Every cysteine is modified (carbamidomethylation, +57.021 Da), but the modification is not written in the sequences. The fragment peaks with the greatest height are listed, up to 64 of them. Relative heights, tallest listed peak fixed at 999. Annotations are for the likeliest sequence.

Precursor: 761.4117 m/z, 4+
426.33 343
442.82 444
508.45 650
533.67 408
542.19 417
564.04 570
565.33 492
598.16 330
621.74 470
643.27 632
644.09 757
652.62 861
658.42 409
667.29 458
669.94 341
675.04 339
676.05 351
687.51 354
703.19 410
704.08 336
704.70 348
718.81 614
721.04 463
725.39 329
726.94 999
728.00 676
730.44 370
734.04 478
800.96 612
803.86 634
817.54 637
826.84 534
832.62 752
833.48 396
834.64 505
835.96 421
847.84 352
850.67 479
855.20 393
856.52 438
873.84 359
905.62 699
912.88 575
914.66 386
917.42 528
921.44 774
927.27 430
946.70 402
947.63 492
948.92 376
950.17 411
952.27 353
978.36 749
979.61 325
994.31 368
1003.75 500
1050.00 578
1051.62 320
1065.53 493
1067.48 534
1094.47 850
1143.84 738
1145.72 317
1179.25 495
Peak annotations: none
Proposed sequence: none found
Precursor neutral mass: 3041.618 Da

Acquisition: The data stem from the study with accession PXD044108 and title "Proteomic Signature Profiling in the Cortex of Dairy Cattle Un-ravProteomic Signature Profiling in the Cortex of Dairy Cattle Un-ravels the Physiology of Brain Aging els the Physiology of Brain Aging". The sample originates from Bos taurus. The sample: material: brain cortex; health: healthy; treatment: aged (16-24 years). The digesting enzyme was trypsin. Spectra from LTQ Orbitrap, fragmentation method CID. Fragment tolerance: 0.5 m/z.